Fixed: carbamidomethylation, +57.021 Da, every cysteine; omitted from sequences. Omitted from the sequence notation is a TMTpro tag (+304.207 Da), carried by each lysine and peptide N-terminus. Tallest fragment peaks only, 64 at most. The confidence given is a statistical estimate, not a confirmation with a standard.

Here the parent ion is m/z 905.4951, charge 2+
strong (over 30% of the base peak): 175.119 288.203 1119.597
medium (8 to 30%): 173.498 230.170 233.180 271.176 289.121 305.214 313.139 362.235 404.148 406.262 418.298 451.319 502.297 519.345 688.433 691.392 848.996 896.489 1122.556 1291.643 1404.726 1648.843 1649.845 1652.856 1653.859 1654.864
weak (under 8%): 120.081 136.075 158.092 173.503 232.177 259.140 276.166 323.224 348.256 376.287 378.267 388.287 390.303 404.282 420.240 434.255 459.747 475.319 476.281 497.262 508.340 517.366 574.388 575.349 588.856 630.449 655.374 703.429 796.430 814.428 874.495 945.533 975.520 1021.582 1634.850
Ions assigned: 175.119 = y_1 +R, 276.166 = y_2 +T, 476.281 = y_4 +LS, 575.349 = y_5 +V, 688.433 = y_6 +L, 874.495 = y_8 +GE, 945.533 = y_9 +A, 1119.597 = y_11 +SS, 1291.643 = y_13 +GD, 1404.726 = y_14 +L, 406.262 = b_1 +T, 519.345 = b_2 +L, 691.392 = b_4 +GD, 1122.556 = b_9, 158.092 = y_1-17, 259.140 = y_2-17, 378.267 = a_1, 896.489 = precursor-18^2, 305.214 = intact tag
First choice: TLGDSSAGELVLSTR
Probability: 0.99
Mods: only the fixed ones; Matched intensity: 33%; Order taken from the database: G3-D4, G8-E9, L12-S13

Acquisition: Taxon: Rattus norvegicus. Recorded for this sample: material: whole brain. The peptides result from digestion with trypsin. For these measurements the instrument was Orbitrap Fusion and fragmentation was done by HCD.